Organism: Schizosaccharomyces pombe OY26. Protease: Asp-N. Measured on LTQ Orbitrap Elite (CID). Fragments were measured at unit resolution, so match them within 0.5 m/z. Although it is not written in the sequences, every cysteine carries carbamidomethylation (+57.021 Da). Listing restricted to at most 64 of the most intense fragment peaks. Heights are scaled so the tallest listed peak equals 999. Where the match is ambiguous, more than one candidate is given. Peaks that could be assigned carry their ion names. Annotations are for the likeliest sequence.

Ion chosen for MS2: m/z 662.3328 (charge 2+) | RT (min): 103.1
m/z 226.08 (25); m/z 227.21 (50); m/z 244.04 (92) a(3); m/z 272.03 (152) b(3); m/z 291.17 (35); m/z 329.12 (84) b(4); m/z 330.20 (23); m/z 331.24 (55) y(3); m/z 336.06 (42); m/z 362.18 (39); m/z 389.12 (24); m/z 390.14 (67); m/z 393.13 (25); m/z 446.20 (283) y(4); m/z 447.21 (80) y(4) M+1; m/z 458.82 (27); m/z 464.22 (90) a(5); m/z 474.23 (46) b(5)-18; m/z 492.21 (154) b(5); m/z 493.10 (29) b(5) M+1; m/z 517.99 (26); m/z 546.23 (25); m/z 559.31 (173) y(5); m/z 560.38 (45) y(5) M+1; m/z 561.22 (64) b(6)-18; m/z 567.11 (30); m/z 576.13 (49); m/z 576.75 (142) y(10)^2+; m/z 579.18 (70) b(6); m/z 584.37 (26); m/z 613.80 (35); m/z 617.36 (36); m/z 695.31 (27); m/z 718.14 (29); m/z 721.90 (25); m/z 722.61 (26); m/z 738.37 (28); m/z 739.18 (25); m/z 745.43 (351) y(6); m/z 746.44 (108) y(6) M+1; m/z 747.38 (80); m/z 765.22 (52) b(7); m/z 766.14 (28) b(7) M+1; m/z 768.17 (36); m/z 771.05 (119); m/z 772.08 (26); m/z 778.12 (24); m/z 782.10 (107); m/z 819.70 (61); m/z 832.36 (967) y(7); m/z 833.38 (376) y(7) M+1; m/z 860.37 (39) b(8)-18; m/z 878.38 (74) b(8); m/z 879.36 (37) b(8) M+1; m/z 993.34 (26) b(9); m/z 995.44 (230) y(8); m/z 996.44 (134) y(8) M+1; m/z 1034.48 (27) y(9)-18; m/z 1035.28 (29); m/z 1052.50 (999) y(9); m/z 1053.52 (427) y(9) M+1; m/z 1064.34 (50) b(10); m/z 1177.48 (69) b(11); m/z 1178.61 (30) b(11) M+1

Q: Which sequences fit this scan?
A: DGVGYSWIDALK (0.99)

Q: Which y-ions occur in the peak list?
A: y3, y4, y5, y6, y7, y8, y9 and y10.

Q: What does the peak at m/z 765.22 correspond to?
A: m/z: 765.22 | Ion: b(7) | Description: the first 7 residues (DGVGYSW), charge 1+

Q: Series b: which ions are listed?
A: b3, b4, b5, b6, b7, b8, b9, b10 and b11.

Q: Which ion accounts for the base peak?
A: Peak m/z 1052.50 -> y(9): the last 9 residues (GYSWIDALK), charge 1+.